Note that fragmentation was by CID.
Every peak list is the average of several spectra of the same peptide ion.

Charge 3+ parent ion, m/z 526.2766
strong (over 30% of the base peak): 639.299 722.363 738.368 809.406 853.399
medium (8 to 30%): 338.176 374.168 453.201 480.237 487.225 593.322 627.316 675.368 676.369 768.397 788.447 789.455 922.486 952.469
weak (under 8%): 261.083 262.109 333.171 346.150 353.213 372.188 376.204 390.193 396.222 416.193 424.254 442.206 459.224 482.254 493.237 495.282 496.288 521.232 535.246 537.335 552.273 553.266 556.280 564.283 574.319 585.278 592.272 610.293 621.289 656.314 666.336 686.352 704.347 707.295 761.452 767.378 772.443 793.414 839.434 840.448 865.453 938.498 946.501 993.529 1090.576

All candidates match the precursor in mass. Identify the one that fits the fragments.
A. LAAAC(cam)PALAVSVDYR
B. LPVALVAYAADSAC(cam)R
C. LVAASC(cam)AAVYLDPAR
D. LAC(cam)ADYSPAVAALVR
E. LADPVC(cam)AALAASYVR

A, that is, LAAAC(cam)PALAVSVDYR. Matched ions (b and y): 13 for A, 1 for B, 0 for C, 1 for D and 3 for E.

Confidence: firm
Interpreted peaks: 338.176: y2; 353.213: internal PALA; 442.206: internal C(cam)PAL; 453.201: y3; 487.225: b5; 535.246: y4-NH3; 552.273: y4; 621.289: y5-H2O; 639.299: y5; 738.368: y6; 768.397: b8; 809.406: y7; 839.434: b9; 840.448: b9 13C; 922.486: y8; 938.498: b10; 993.529: y9; 1090.576: y10